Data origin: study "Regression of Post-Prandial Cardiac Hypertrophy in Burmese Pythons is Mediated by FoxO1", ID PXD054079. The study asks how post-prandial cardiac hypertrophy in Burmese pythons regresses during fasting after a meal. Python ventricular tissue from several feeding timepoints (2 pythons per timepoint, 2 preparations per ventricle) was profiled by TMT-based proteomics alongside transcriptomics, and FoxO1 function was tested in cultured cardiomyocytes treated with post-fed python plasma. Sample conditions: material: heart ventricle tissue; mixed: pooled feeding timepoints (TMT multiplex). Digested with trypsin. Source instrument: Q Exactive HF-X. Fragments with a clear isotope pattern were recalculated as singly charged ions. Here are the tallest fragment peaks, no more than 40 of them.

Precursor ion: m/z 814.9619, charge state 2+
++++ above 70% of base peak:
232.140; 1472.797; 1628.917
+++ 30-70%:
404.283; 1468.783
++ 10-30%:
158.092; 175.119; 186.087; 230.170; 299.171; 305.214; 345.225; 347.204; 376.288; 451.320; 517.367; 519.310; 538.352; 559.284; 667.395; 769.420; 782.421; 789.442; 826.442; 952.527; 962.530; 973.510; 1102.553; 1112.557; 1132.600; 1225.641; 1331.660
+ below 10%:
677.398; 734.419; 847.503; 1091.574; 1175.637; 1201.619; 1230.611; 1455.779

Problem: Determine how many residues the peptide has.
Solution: The peptide is 9 residues long.

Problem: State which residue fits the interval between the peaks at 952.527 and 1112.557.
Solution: A gap of 160.030 fits cysteine (C) with carbamidomethylation, residue mass 160.031.

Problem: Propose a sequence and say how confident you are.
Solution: [+304.2071]-VLC[+57.0215]GLDESK[+304.2071]
Confidence: 0.99

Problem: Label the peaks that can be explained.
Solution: 305.214 cleaved tag, 376.288 a1+, 404.283 b1+, 451.320 y1+, 517.367 b2+, 538.352 y2+, 667.395 y3+, 677.398 b3+, 734.419 b4+, 782.421 y4+, 847.503 b5+, 952.527 y6+, 962.530 b6+, 1091.574 b7+, 1112.557 y7+, 1225.641 y8+, 1628.917 parent+

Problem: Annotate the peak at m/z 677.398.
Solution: m/z 677.398 is labelled b3+, which refers to the first 3 residues (VLC), charge 1+.

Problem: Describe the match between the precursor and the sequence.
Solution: -0.5 ppm, based on a calculated m/z of 814.9623.

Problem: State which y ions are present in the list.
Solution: y1, y2, y3, y4, y6, y7 and y8.

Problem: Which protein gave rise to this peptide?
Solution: Lon protease homolog, mitochondrial (LONP1, A0A9F2QZN8), residues 692 to 700.